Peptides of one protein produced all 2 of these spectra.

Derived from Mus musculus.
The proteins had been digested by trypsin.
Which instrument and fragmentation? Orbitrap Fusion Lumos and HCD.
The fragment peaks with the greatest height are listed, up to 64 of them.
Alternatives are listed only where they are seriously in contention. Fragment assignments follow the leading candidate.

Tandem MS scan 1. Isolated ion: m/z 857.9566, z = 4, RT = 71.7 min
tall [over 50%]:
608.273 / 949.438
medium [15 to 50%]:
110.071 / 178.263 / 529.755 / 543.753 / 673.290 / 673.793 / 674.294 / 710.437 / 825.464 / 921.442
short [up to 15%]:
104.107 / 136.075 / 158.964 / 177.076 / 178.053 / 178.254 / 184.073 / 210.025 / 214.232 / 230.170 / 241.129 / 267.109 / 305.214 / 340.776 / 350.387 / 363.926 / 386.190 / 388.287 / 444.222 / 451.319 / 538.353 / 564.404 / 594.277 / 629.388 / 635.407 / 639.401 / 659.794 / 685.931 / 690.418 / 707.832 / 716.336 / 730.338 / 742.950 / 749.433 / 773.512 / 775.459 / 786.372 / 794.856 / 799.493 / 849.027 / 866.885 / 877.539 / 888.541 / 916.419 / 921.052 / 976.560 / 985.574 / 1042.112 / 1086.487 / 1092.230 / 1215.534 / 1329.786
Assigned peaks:
b_10^2	608.273
b_8	949.438
immonium H	110.071
b_9^2	543.753
y_4	710.437
b_11^2 13C	674.294
b_11^2	673.793
y_5	825.464
b_6	673.290
a_8	921.442
y_1	451.319
whole tag	305.214
b_12^2	730.338
y_8^2	742.950
y_6^2	629.388
y_9^2	799.493
y_13^2	985.574
b_13^2	794.856
y_3	639.401
b_7	786.372
y_12^2	921.052
immonium Y	136.075
internal HE	267.109
b_10	1215.534
b_9	1086.487
b_16^2	916.419
y_2	538.353
y_7^2	685.931
y_14^2	1042.112
y_11^2	877.539
b_15^2	866.885
y_10^2	849.027
internal NLK(tmtpro)D	775.459
b_4	444.222
b_2-NH3	241.129
Top candidate: TREGNDLYHEMIESGVINLK(tmtpro)DATSK(tmtpro), 99%

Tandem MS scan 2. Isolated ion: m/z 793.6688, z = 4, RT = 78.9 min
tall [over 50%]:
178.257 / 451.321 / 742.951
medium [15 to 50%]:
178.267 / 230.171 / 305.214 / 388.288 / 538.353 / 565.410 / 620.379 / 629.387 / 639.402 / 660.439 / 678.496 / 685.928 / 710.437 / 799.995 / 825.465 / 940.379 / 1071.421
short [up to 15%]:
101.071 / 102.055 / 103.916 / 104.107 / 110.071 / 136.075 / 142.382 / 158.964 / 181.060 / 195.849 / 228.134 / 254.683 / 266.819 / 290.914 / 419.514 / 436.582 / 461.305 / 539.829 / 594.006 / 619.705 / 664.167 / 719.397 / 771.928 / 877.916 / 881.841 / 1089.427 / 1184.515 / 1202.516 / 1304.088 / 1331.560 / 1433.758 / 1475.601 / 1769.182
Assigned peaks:
y_1	451.321
y_8^2	742.951
y_6^2	629.387
y_5	825.465
whole tag	305.214
y_4	710.437
y_3	639.402
y_2	538.353
b_8-H2O	940.379
b_9-H2O	1071.421
y_7^2	685.928
y_6-H2O^2	620.379
internal NLK(tmtpro)	660.439
b_10	1202.516
b_9	1089.427
b_10-H2O	1184.515
b_11	1331.560
b_13	1475.601
immonium Y	136.075
internal IN	228.134
immonium H	110.071
a_1	102.055
Top candidate: EGNDLYHEMIESGVINLK(tmtpro)DATSK(tmtpro), 99%

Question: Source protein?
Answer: ATP synthase F(1) complex catalytic subunit beta, mitochondrial (Atp5f1b, P56480).

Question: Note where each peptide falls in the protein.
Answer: TREGNDLYHEMIESGVINLKDATSK (240-264), EGNDLYHEMIESGVINLKDATSK (242-264).

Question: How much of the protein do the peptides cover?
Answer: Sequence coverage: 25/529 residues, 5%.